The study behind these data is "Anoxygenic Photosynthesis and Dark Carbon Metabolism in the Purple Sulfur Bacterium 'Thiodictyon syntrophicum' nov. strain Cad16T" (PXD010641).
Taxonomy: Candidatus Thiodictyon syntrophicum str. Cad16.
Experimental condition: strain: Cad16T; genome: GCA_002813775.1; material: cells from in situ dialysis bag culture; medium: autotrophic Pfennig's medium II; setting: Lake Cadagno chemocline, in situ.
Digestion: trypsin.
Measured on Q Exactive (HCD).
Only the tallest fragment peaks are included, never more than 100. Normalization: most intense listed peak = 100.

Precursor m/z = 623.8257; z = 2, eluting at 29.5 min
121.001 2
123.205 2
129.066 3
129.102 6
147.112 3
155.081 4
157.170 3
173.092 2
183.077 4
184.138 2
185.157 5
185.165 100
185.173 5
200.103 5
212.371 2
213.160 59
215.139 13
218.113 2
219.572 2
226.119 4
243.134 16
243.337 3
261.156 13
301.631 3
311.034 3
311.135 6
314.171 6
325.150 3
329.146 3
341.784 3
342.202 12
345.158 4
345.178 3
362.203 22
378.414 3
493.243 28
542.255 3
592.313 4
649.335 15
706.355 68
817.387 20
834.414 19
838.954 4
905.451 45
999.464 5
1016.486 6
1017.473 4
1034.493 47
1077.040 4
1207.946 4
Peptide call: VLEAQGGVMTNK
Assignment confidence: 99%
Mods: none | Chemical formula: C52H91N15O18S | Theoretical neutral mass: 1245.6387 Da | Precursor mass error: -1.5 ppm | Share of listed intensity explained: 87% | Source protein: Serine hydroxymethyltransferase (glyA, A0A2K8UBH2) | Residues: 43-54 | Protein's organism: Candidatus Thiodictyon | Precursor neutral mass: 1245.637 Da
Peak identities:
m/z 147.11: y1
m/z 261.16: y2
m/z 362.20: y3
m/z 493.24: y4
m/z 592.31: y5
m/z 649.34: y6
m/z 706.36: y7
m/z 834.41: y8
m/z 905.45: y9
m/z 1034.49: y10
m/z 213.16: b2
m/z 342.20: b3
m/z 129.10: y1-H2O
m/z 345.18: y3-NH3
m/z 817.39: y8-NH3
m/z 1016.49: y10-H2O
m/z 1017.47: y10-NH3
m/z 185.17: a2
m/z 200.10: int. AQ
m/z 215.14: int. LE-CO
m/z 243.13: int. LE
m/z 311.14: int. EAQ-H2O
m/z 314.17: int. LEA
m/z 329.15: int. EAQ
m/z 345.16: int. GGVM